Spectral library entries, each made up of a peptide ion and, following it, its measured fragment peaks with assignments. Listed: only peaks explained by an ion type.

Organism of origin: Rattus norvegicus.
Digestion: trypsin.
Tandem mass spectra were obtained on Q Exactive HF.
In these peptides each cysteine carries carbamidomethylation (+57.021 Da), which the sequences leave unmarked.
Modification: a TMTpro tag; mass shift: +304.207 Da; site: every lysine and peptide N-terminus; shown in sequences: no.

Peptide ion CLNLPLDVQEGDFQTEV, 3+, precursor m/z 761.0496
> 118.086 : 0.039 = y1
> 120.081 : 0.213 = imm(F)
> 183.149 : 0.064 = int. LP-CO
> 203.102 : 0.068 = int. TE-CO
> 211.144 : 0.037 = int. LP
> 212.103 : 0.038 = int. QT-H2O
> 213.087 : 0.038 = int. TE-H2O
> 228.134 : 0.047 = int. LN
> 229.118 : 0.131 = y2-H2O
> 230.113 : 0.024 = int. QT
> 231.097 : 0.106 = int. TE
> 247.129 : 0.018 = y2
> 258.108 : 0.038 = int. QE
> 276.134 : 0.052 = int. FQ
> 284.088 : 0.017 = int. EGD-H2O
> 302.098 : 0.022 = int. EGD
> 305.214 : 0.016 = tag ion
> 326.171 : 0.325 = int. PLD
> 348.176 : 0.026 = y3
> 425.239 : 0.052 = int. PLDV
> 430.154 : 0.040 = int. QEGD
> 439.255 : 0.021 = int. LPLD
> 458.224 : 0.022 = y4-H2O
> 465.245 : 0.237 = b1
> 550.334 : 0.030 = a2
> 553.298 : 0.056 = int. PLDVQ
> 578.329 : 0.160 = b2
> 664.376 : 0.063 = a3
> 682.341 : 0.035 = int. PLDVQE
> 692.372 : 0.881 = b3
> 777.461 : 0.161 = a4
> 788.429 : 0.024 = b4-NH3
> 805.455 : 1.000 = b4
> 902.508 : 0.026 = b5
> 1015.592 : 0.061 = b6
> 1113.594 : 0.034 = b7-NH3
> 1130.620 : 0.189 = b7
> 1229.688 : 0.066 = b8
> 1486.791 : 0.016 = b10
Confidence: 0.99

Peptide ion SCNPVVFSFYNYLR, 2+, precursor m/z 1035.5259
> 120.081 : 0.109 = imm(F)
> 136.076 : 0.102 = imm(Y)
> 169.133 : 0.042 = int. PV-CO
> 175.119 : 0.264 = y1
> 197.128 : 0.037 = int. PV
> 271.176 : 0.040 = y2-NH3
> 278.113 : 0.042 = int. YN
> 288.203 : 0.038 = y2
> 305.214 : 0.124 = tag ion
> 364.251 : 0.052 = a1
> 392.246 : 0.233 = b1
> 451.266 : 0.047 = y3
> 524.282 : 0.077 = a2
> 548.282 : 0.073 = y4-NH3
> 552.277 : 0.141 = b2
> 565.309 : 0.057 = y4
> 638.325 : 0.141 = a3
> 666.320 : 0.592 = b3
> 728.373 : 0.094 = y5
> 763.373 : 0.100 = b4
> 834.445 : 0.126 = a5
> 862.441 : 0.459 = b5
> 875.440 : 0.099 = y6
> 933.514 : 0.038 = a6
> 961.509 : 0.427 = b6
> 962.471 : 0.232 = y7
> 1108.578 : 0.115 = b7
> 1109.541 : 0.458 = y8
> 1177.597 : 0.061 = b8-H2O
> 1195.610 : 0.071 = b8
> 1208.609 : 0.392 = y9
> 1307.678 : 0.119 = y10
> 1324.668 : 0.056 = b9-H2O
> 1387.708 : 0.038 = y11-NH3
> 1404.731 : 1.000 = y11
> 1501.747 : 0.077 = y12-NH3
> 1518.774 : 0.263 = y12
> 1678.804 : 0.249 = y13
> 1878.890 : 0.047 = b13-NH3
Confidence: 0.99

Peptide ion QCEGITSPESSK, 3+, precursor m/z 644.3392
> 157.097 : 0.039 = int. SP-CO
> 185.092 : 0.039 = int. SP
> 187.071 : 0.015 = int. EG
> 197.128 : 0.021 = int. IT-H2O
> 199.107 : 0.138 = int. PE-CO
> 215.139 : 0.013 = int. IT
> 227.102 : 0.161 = int. PE
> 254.150 : 0.066 = int. GIT-H2O
> 269.679 : 0.013 = y2(2+)
> 272.160 : 0.024 = int. GIT
> 290.080 : 0.022 = int. CE
> 296.124 : 0.025 = int. SPE-H2O
> 305.214 : 0.044 = tag ion
> 314.134 : 0.072 = int. SPE
> 347.102 : 0.034 = int. CEG
> 405.277 : 0.018 = a1
> 433.272 : 0.226 = b1
> 451.320 : 0.189 = y1
> 538.351 : 0.242 = y2
> 565.308 : 0.021 = a2
> 593.303 : 0.169 = b2
> 607.373 : 0.026 = y3-H2O
> 625.383 : 0.530 = y3
> 694.351 : 0.056 = a3
> 722.345 : 0.341 = b3
> 736.416 : 0.072 = y4-H2O
> 751.373 : 0.019 = a4
> 754.426 : 0.247 = y4
> 761.357 : 0.026 = b4-H2O
> 762.342 : 0.020 = b4-NH3
> 779.367 : 1.000 = b4
> 833.468 : 0.113 = y5-H2O
> 851.478 : 0.827 = y5
> 864.456 : 0.174 = a5
> 892.450 : 0.321 = b5
> 920.500 : 0.013 = y6-H2O
> 938.510 : 0.125 = y6
> 965.502 : 0.018 = a6
> 975.487 : 0.131 = b6-H2O
> 993.498 : 0.219 = b6
> 1039.557 : 0.061 = y7
> 1052.536 : 0.044 = a7
> 1062.520 : 0.118 = b7-H2O
> 1080.530 : 0.105 = b7
Confidence: 0.99